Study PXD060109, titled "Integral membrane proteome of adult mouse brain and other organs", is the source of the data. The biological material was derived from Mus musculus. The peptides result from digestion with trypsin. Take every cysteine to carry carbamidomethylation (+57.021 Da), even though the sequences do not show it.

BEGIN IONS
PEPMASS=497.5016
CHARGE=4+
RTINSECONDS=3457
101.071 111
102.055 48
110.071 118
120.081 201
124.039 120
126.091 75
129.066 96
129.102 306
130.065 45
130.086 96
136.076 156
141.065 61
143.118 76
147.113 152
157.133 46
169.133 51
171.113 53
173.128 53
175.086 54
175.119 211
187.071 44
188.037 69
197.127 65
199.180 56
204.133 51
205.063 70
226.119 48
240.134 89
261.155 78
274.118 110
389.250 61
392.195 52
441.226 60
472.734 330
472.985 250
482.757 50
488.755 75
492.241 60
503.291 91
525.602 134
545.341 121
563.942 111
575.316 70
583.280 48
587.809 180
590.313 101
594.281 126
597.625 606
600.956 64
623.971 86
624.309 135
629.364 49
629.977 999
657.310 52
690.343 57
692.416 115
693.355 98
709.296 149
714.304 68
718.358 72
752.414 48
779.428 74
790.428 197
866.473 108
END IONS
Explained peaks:
175.12  y1
575.32  y5
690.34  y6
587.81  y10++
525.60  y13+++
563.94  y14+++
597.63  y15+++
629.98  y16+++
472.73  y16++++
197.13  b2
169.13  a2
714.30  int PTDRED
101.07  imm Q
102.06  imm E
472.99  y16++++ M+1
First choice: VPTDREDSQRIDELSAR
Chance of being right: 99%
Formula: C80H135N27O32 | Calculated monoisotopic mass: 1985.9766 Da | Bonds covered: 8 of 16 | Protein: Semaphorin-4D (Sema4d, O09126) | Location: 825-841 | Species: Mus musculus